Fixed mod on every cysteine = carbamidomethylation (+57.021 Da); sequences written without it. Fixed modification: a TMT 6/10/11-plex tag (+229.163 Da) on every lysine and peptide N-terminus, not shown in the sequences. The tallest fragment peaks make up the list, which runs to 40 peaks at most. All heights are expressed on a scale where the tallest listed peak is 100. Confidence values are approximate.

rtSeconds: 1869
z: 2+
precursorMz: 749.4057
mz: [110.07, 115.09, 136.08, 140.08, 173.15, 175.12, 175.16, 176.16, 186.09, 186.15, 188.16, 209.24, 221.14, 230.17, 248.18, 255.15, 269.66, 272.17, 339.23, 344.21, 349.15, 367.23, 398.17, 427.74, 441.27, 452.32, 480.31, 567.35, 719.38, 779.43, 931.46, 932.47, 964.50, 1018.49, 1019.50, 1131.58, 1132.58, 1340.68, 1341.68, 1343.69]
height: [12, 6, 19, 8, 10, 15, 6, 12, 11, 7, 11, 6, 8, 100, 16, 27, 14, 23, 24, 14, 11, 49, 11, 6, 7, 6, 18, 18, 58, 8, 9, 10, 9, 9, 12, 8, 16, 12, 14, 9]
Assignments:
* 175.12 = y1 +R
* 272.17 = y2 +P
* 719.38 = y6
* 931.46 = y8 +PD
* 1018.49 = y9 +S
* 1131.58 = y10 +L
* 367.23 = b1 +H
* 480.31 = b2 +L
* 567.35 = b3 +S
* 779.43 = b5 +PD
* 964.50 = b7 +GQ
* 255.15 = y2-NH3
* 339.23 = a1
* 452.32 = a2
* 186.09 = internal-GQ
* 349.15 = internal-GQY
* 398.17 = internal-PDGQ
* 110.07 = immonium H
* 136.08 = immonium Y
* 230.17 = tag ion
* 932.47 = y8 isotope
Candidate: HLSPDGQYVPR [confident, 99%]
Mods: only the fixed ones; Elemental formula: C64[13C]4H105N18[15N]O19; Monoisotopic mass: 1496.7939 Da; Intensity explained: 70%; Bonds covered: 7 of 10; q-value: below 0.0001; Taxon: Homo sapiens; Measured neutral mass: 1496.797 Da; Order not fixed by the main ion series: P4-D5, G6-Q7, Y8-V9

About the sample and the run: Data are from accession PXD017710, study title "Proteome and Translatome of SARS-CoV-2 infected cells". The sample analysed here came from Homo sapiens. Recorded for this sample: run type: fraction series; material: cells; fraction: 6. Digest: trypsin. Acquisition details: instrument Q Exactive HF, fragmentation HCD.